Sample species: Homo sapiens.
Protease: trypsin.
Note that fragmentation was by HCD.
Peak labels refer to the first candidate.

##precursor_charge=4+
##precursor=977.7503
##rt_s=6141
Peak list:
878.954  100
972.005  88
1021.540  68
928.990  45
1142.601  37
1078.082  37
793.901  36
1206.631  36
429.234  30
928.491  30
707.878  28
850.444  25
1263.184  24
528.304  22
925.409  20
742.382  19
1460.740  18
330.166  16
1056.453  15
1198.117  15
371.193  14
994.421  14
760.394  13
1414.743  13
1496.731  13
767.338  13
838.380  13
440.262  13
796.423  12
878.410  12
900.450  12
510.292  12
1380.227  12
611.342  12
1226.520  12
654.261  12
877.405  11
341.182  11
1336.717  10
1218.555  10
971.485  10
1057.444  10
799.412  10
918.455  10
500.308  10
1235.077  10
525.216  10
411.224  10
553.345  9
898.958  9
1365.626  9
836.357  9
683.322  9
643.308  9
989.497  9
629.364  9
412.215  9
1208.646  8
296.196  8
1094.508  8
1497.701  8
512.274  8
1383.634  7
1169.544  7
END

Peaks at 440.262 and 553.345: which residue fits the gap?
The distance between the peaks is 113.083, which fits the residue mass of leucine or isoleucine (L/I), 113.084.

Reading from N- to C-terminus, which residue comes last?
That is lysine (K).

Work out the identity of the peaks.
y4	440.26
y5	553.35
y13	1414.74
y13^2	707.88
y15^2	793.90
y16^2	850.44
y17^2	878.95
y18^2	928.49
y19^2	972.01
y20^2	1021.54
y21^2	1078.08
y22^2	1142.60
y23^2	1206.63
y24^2	1263.18
y25^2	1336.72
y26^2	1380.23
b4	429.23
b5	528.30
b7	760.39
b9	918.46
b10	989.50
b13	1383.63
y23-NH3^2	1198.12
b3-H2O	296.20
b4-H2O	411.22
b5-H2O	510.29
b6-H2O	611.34
b7-H2O	742.38
b9-H2O	900.45
b10-H2O	971.49
b12-H2O	1218.56
b13-H2O	1365.63
a5	500.31
int TLD	330.17
int LQE	371.19
y18^2+i	928.99

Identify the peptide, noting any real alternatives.
VTLDVTMGTAC(cam)SFLQELVSVGLGDSRTGEMTVLGHVK, very strong

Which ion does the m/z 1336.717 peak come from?
m/z 1336.717, ion y25^2, the last 25 residues (FLQELVSVGLGDSRTGEMTVLGHVK), charge 2+.